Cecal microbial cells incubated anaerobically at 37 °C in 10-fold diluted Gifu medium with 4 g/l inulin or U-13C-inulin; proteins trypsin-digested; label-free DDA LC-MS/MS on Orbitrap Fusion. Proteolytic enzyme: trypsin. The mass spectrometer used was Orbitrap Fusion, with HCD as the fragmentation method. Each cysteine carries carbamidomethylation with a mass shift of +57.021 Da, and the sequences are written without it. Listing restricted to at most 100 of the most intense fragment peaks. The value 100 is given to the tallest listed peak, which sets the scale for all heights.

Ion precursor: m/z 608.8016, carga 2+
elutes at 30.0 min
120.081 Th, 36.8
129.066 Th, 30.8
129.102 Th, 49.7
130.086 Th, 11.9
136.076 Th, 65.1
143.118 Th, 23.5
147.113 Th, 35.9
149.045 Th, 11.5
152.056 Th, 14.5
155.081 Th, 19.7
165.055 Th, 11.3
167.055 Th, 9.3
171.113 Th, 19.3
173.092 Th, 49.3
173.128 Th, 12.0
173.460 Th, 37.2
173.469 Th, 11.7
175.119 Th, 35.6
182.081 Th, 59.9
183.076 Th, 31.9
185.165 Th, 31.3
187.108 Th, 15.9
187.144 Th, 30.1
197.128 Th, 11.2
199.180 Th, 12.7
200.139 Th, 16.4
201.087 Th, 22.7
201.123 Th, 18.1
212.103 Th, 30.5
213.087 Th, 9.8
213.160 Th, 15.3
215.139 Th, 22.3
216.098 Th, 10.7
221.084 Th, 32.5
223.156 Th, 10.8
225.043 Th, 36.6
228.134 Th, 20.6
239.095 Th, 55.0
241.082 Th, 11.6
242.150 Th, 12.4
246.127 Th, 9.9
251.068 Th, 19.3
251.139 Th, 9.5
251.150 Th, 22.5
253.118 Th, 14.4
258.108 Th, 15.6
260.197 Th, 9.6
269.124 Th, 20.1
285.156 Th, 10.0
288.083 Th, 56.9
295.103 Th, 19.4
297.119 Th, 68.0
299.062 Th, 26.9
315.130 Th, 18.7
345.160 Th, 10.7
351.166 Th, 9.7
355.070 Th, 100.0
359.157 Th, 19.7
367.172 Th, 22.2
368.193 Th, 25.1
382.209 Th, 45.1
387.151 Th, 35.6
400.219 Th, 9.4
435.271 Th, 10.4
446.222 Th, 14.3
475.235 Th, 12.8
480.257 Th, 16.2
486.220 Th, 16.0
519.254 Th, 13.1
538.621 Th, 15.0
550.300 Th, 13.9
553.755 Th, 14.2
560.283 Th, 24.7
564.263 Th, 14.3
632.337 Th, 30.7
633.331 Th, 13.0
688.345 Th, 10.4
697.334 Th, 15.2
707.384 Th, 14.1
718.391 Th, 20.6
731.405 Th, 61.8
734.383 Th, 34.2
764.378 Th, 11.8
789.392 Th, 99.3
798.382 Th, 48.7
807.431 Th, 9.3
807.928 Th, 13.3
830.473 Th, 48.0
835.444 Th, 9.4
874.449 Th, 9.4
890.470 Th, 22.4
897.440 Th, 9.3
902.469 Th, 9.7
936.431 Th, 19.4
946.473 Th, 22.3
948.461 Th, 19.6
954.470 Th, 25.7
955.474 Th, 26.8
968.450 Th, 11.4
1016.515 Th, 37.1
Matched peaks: 182.08 (y1); 253.12 (y2); 560.28 (y5); 688.35 (y6); 789.39 (y7); 902.47 (y8); 1016.52 (y10); 201.09 (b2); 258.11 (b3); 315.13 (b4); 183.08 (b2-H2O); 297.12 (b4-H2O); 946.47 (b10-H2O); 173.09 (a2); 228.13 (GGI internal); 242.15 (IGA internal); 367.17 (TQH internal); 400.22 (GITQ internal); 480.26 (ITQH internal); 136.08 (Y immonium)
Assignment: EAGGITQHIGAY
Confidence: almost certain, 99%
Chemical formula: C53H81N15O18
Explained intensity: 26%
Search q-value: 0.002
Measured neutral mass: 1215.589 Da
Cleavage: one end was not made by the enzyme
Order not shown by the fragments: E1-A2, H8-G10